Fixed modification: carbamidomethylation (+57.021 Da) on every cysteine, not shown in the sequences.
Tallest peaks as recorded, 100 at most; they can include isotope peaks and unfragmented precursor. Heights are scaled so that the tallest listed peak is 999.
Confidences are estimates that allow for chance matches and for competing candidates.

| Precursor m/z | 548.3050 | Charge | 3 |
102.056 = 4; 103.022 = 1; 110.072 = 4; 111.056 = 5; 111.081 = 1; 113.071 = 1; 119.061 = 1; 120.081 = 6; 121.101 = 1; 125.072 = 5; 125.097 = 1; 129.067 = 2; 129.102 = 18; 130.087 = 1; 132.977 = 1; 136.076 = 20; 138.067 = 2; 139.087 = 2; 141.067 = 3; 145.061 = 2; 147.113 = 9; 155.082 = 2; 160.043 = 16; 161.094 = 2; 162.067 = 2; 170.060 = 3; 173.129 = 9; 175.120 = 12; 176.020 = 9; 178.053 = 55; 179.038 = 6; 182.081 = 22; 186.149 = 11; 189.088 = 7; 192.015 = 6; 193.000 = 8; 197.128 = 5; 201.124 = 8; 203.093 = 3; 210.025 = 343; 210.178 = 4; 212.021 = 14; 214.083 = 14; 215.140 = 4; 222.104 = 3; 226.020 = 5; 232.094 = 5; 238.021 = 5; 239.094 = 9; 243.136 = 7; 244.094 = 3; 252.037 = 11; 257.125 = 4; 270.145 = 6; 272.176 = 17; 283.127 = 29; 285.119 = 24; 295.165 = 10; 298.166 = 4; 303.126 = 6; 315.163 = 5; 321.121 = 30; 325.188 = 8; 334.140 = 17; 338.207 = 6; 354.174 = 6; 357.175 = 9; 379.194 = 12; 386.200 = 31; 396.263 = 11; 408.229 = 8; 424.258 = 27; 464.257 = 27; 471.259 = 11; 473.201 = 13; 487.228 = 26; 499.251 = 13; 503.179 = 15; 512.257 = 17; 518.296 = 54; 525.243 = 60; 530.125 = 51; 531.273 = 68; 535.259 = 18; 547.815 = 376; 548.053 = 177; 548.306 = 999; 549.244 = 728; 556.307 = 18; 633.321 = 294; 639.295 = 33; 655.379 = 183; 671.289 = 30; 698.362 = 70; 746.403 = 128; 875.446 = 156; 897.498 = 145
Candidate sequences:
1. AKLDQVIELN[+0.9840]GGKEK, 65%
Observed mass: 1641.893 Da
Assigned peaks: y1 at 147.11 | y5 at 518.30 | y6 at 633.32 | y7 at 746.40 | y8 at 875.45 | b5 at 556.31 | b6 at 655.38 | b8 at 897.50 | y1-H2O at 129.10 | y1-NH3 at 130.09 | b5-NH3++ at 270.15 | parent+++ at 548.31 | int(IE-CO) at 215.14 | int(IE) at 243.14 | int(DQ) at 244.09 | int(LDQ) at 357.18 | imm(E) at 102.06

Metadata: Sampled organism(s): Chlamydomonas reinhardtii. Conditions of this sample: material: isolated lipid droplets; treatment: nitrogen starvation; genotype: wild type. Cleavage enzyme: trypsin. Analysis was carried out on Q Exactive HF.